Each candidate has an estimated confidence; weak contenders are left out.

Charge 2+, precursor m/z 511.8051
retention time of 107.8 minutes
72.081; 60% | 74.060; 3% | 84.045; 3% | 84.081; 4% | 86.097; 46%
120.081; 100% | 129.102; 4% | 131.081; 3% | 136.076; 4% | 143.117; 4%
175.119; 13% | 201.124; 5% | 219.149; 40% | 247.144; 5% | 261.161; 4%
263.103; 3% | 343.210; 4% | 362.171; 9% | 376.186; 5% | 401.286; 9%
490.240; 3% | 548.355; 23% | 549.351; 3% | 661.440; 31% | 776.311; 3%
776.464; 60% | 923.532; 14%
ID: VFDLFLLR (confidence 99%)
Modifications: none | Matched intensity: 91% | Bonds covered: 6 of 7 | From protein: DUF2079 domain-containing protein (IGS65_007160, A0AAX1K143) | Measured neutral mass: 1021.596 Da | Stretches of unproven order: none
Peaks accounted for:
imm. V: 72.081
imm. L/I: 86.097
imm. F: 120.081
y1: 175.119
a2: 219.149
b2: 247.144
internal LF: 261.161
internal FD: 263.103
b3: 362.171
internal FDL: 376.186
y3: 401.286
y4: 548.355
y5: 661.440
y6: 776.464
y7: 923.532

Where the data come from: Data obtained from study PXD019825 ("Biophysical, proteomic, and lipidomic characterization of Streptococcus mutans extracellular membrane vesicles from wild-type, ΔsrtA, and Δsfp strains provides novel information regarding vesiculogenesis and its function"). The specimen is from Streptococcus mutans serotype C. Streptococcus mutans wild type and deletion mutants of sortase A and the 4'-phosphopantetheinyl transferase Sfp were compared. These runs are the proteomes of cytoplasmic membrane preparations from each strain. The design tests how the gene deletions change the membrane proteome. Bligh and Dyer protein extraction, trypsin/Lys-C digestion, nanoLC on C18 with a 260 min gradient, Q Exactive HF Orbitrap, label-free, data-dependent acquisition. Sample conditions: material: cytoplasmic membrane; medium: Terleckyj defined medium; genotype: sfp deletion. Proteins were subjected to digestion with trypsin. Mass spectrometer: Q Exactive HF.